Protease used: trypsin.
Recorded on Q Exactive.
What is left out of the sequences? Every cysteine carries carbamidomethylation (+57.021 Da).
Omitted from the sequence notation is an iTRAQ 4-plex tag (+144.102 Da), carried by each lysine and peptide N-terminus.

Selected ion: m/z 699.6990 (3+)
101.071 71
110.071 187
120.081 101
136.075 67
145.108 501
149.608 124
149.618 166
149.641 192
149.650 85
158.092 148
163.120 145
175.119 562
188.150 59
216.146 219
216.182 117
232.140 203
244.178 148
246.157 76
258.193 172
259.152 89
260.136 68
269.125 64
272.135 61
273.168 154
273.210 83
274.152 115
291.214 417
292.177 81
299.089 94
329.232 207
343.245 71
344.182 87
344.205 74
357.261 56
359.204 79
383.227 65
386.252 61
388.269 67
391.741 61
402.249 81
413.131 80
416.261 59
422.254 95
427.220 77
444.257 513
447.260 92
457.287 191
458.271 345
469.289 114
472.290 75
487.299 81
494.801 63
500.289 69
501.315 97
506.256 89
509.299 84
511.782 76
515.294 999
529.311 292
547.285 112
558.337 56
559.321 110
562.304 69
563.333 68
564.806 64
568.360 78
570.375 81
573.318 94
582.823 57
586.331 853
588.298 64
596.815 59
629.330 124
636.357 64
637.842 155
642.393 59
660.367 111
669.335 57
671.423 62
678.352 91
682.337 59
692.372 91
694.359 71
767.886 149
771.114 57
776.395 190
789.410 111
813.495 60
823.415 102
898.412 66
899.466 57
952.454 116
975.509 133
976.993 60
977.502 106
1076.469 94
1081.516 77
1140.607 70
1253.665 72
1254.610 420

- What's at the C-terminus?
  Residue: arginine (R).

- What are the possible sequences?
  RKPMSQEEMEFIQR (almost certain)

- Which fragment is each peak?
  101.071 = imm(Q); 120.081 = imm(F); 145.108 = tag ion; 158.092 = y1-NH3; 175.119 = y1; 416.261 = y3; 500.289 = b6-NH3 2+; 563.333 = y4; 564.806 = b7-NH3 2+; 573.318 = b7 2+; 629.330 = b8-NH3 2+; 637.842 = b8 2+; 692.372 = y5; 694.359 = b9-H2O 2+; 767.886 = b10 2+; 823.415 = y6; 952.454 = y7

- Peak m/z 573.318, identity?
  The ion at m/z 573.318 is b7 2+, corresponding to the first 7 residues (RKPMSQE), charge 2+.

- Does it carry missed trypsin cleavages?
  Missed cleavages: 1; C-terminal to R1.

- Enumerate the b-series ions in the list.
  b7, b8 and b10.

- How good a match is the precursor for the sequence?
  theoretical_mz=699.6990; error=+0.1 ppm.